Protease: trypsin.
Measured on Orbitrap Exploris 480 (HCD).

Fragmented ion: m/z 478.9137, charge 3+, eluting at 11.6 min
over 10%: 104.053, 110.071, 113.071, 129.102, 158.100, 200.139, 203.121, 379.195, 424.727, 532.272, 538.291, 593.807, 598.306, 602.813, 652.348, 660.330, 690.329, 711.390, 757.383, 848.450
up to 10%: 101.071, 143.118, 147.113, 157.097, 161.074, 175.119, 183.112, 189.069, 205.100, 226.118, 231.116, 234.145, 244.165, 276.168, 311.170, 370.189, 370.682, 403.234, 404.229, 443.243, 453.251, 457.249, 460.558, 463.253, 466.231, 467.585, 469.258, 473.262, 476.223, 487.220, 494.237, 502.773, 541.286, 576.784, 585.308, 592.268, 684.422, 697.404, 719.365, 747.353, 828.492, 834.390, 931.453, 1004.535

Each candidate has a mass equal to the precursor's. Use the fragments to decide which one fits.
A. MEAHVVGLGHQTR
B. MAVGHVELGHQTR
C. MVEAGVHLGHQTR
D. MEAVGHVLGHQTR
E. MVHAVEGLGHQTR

C, which is MVEAGVHLGHQTR.

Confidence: almost certain
Ion assignments:
101.07 → imm. Q
104.05 → imm. M
110.07 → imm. H
175.12 → y1
203.12 → a2
231.12 → b2
276.17 → y2
404.23 → y3
424.73 → y7++
502.77 → y9++
538.29 → y10++
541.29 → y4
593.81 → y11-H2O++
598.31 → y5
602.81 → y11++
652.35 → y12++
711.39 → y6
848.45 → y7
1004.54 → y9